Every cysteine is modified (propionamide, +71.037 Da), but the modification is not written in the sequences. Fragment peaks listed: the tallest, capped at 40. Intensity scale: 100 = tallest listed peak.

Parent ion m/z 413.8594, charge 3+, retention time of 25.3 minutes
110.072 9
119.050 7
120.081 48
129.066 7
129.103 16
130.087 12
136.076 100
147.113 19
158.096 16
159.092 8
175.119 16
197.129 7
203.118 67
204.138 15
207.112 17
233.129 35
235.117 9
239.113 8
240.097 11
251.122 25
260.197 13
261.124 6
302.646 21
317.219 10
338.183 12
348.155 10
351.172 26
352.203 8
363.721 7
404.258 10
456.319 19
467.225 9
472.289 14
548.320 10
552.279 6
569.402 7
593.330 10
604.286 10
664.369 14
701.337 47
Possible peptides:
1. FMPYPHEYR - 99%
Formula: C59H78N14O14S; Precursor mass error: +1.7 ppm; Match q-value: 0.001; Observed mass: 1238.556 Da; Termini: one end was not made by the enzyme; Residues whose order the peaks leave open: F1-Y4
Annotation: 110.072 [imm H]; 120.081 [imm F]; 136.076 [imm Y]; 175.119 [y1]; 233.129 [internal-PY-CO]; 235.117 [internal-PH]; 251.122 [a2]; 261.124 [internal-PY]; 302.646 [y4^2+]; 338.183 [y2]; 351.172 [y5^2+]; 467.225 [y3]; 604.286 [y4]; 701.337 [y5]

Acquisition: The peptides result from digestion with trypsin. Spectrometer: Q Exactive.